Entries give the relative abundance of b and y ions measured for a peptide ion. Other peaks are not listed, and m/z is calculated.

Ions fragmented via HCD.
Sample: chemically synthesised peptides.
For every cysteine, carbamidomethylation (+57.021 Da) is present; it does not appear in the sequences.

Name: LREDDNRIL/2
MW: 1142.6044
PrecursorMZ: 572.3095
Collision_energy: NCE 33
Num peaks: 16
132.102 4 y1
245.186 4 y2
270.192 7 b2
372.170 1 b6++
399.235 3 b3
401.287 2 y3
450.220 53 b7++
506.762 10 b8++
514.262 25 b4
515.330 98 y4
515.767 100 y8++
629.289 100 b5
630.357 15 y5
743.332 6 b6
745.384 10 y6
874.427 28 y7

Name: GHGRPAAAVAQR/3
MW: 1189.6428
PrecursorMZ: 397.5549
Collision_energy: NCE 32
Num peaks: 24
175.119 21 y1
195.088 31 b2
204.609 2 b4++
288.654 6 b6++
303.178 6 y2
324.172 5 b7++
359.691 8 b8++
374.215 35 y3
392.227 6 y8++
408.210 3 b4
409.225 3 b9++
470.278 3 y9++
473.283 21 y4
498.789 100 y10++
544.320 19 y5
567.318 4 y11++
576.300 2 b6
615.357 12 y6
647.337 7 b7
686.394 6 y7
718.374 12 b8
783.447 24 y8
817.443 2 b9
888.480 1 b10

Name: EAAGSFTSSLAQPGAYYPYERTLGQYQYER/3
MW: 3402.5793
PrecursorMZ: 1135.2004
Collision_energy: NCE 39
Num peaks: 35
175.119 73 y1
201.087 23 b2
272.124 6 b3
304.162 7 y2
329.146 4 b4
416.178 6 b5
467.225 12 y3
472.217 10 y7++
563.246 4 b6
595.283 11 y4
657.333 20 y10++
664.294 4 b7
721.855 2 y11++
751.326 4 b8
758.347 11 y5
838.358 1 b9
851.913 26 y13++
886.405 5 y6
933.444 16 y14++
943.427 20 y7
1014.976 6 y15++
1050.495 4 y16++
1056.511 13 y8
1079.005 5 y17++
1127.532 100 y18++
1157.559 21 y9
1174.545 7 b22++
1191.561 12 y19++
1227.080 32 y20++
1283.622 13 y21++
1313.660 4 y10
1327.138 13 y22++
1370.654 15 y23++
1494.712 4 y25++
1538.712 1 b16

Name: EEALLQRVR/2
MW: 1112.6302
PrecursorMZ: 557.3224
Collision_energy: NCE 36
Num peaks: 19
175.119 60 y1
259.092 44 b2
274.187 13 y2
279.677 4 y4++
330.130 40 b3
336.219 9 y5++
392.761 13 y6++
428.280 100 y7++
430.288 5 y3
443.214 11 b4
492.801 49 y8++
556.298 3 b5
558.347 18 y4
671.431 21 y5
784.515 9 y6
840.457 24 b7
855.552 12 y7
939.526 14 b8
984.595 2 y8

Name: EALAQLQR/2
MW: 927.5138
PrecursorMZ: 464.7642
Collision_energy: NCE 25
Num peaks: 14
175.119 16 y1
201.087 33 b2
272.664 5 y4++
303.178 26 y2
308.182 11 y5++
314.171 11 b3
364.724 22 y6++
385.208 2 b4
400.243 3 y7++
416.262 58 y3
544.320 83 y4
615.357 100 y5
728.441 44 y6
799.478 4 y7

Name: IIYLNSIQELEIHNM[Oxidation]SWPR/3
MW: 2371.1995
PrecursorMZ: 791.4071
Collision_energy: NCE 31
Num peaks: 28
175.119 6 y1
227.175 100 b2
272.172 35 y2
390.239 52 b3
458.251 8 y3
472.214 9 y7++
503.323 3 b4
528.756 9 y8++
545.283 10 y4
593.277 3 y9++
649.819 8 y10++
692.318 8 y5
704.398 2 b6
714.340 9 y11++
778.370 22 y12++
806.361 30 y6
834.912 22 y13++
878.428 30 y14++
935.449 64 y15++
943.420 52 y7
991.991 29 y16++
1056.504 31 y8
1073.523 57 y17++
1130.065 2 y18++
1185.547 25 y9
1298.631 18 y10
1427.674 15 y11
1555.732 19 y12

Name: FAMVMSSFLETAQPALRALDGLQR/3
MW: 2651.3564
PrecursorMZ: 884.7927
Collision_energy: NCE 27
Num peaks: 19
175.119 8 y1
219.113 29 b2
350.153 39 b3
449.222 18 b4
473.283 32 y4
580.262 5 b5
605.357 14 y11++
669.386 12 y12++
704.905 8 y13++
755.428 20 y14++
772.431 5 y7
819.950 39 y15++
876.492 48 y16++
950.026 32 y17++
993.542 42 y18++
1037.058 83 y19++
1102.578 100 y20++
1152.112 32 y21++
1217.633 15 y22++

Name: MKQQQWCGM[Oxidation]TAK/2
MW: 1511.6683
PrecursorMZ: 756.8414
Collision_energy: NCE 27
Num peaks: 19
147.113 35 y1
218.150 20 y2
260.143 86 b2
319.198 29 y3
388.201 63 b3
466.233 10 y4
516.260 12 b4
523.254 31 y5
627.274 43 y10++
644.318 31 b5
683.285 55 y6
691.321 51 y11++
830.398 18 b6
869.364 100 y7
990.428 14 b7
997.423 59 y8
1125.482 63 y9
1253.540 67 y10
1366.570 10 b11

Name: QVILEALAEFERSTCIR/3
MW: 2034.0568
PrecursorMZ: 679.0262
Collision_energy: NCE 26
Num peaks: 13
175.119 1 y1
228.134 15 b2
341.218 7 b3
454.302 1 b4
534.766 5 y8++
599.288 5 y9++
634.806 23 y10++
691.348 26 y11++
726.867 68 y12++
791.388 92 y13++
847.930 77 y14++
904.472 100 y15++
954.006 5 y16++

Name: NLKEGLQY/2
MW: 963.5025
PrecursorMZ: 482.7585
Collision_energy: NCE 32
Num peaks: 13
182.081 100 y1
228.134 16 b2
310.140 9 y2
328.192 3 b6++
356.229 4 b3
480.245 1 y4
485.272 7 b4
542.293 15 b5
609.288 2 y5
655.377 28 b6
737.383 36 y6
783.436 10 b7
850.467 4 y7

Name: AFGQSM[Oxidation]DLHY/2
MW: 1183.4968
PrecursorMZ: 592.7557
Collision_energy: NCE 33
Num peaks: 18
182.081 7 y1
219.113 73 b2
276.134 16 b3
319.140 97 y2
347.647 1 y5++
391.163 4 y6++
404.193 4 b4
432.224 35 y3
455.192 4 y7++
483.703 5 y8++
491.225 2 b5
547.251 24 y4
557.237 14 y9++
694.286 21 y5
781.319 91 y6
909.377 7 y7
966.399 100 y8
1113.467 3 y9